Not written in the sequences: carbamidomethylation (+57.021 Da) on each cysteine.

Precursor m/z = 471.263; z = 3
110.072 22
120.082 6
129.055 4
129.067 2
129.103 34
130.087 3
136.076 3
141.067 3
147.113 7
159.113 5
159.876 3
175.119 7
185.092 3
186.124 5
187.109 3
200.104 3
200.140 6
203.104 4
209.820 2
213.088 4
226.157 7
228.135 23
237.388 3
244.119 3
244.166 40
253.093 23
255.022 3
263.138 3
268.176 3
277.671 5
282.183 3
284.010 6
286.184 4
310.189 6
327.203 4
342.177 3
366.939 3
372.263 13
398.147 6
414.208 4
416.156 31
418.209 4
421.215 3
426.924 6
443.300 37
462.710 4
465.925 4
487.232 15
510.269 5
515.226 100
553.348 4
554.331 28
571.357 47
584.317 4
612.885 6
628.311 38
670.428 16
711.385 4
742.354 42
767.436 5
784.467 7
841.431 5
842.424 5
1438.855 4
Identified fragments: 147.113 is y1 +K, 244.166 is y2 +P, 372.263 is y3 +K, 443.300 is y4 +A, 571.357 is y5 +Q, 286.184 is y5++, 670.428 is y6 +V, 784.467 is y7 +N, 253.093 is b2 +HD, 416.156 is b3 +Y, 515.226 is b4 +V, 628.311 is b5 +L, 742.354 is b6 +N, 841.431 is b7 +V, 421.215 is b7++, 129.103 is y1-H2O, 130.087 is y1-NH3, 226.157 is y2-H2O, 554.331 is y5-NH3, 277.671 is y5-NH3++, 327.203 is y6-NH3++, 767.436 is y7-NH3, 398.147 is b3-H2O, 487.232 is a4, 200.104 is internal QA, 200.140 is internal AK, 228.135 is internal LN, 263.138 is internal YV, 342.177 is internal NVQ, 110.072 is imm. H, 136.076 is imm. Y
Candidate peptides:
1. HDYVLNVQAKPK [99%]
Modifications: none
Chemical formula: C64H102N18O18
Theoretical neutral mass: 1410.7619 Da
Cleavages seen: 10 of 11
Protein match: Carbonic anhydrase 5B, mitochondrial (CA5B, Q9Y2D0)
Location: 298-309
Neutral mass: 1410.767 Da

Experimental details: The material is from Homo sapiens. Proteolysis: trypsin. For these spectra the fragmentation method was HCD.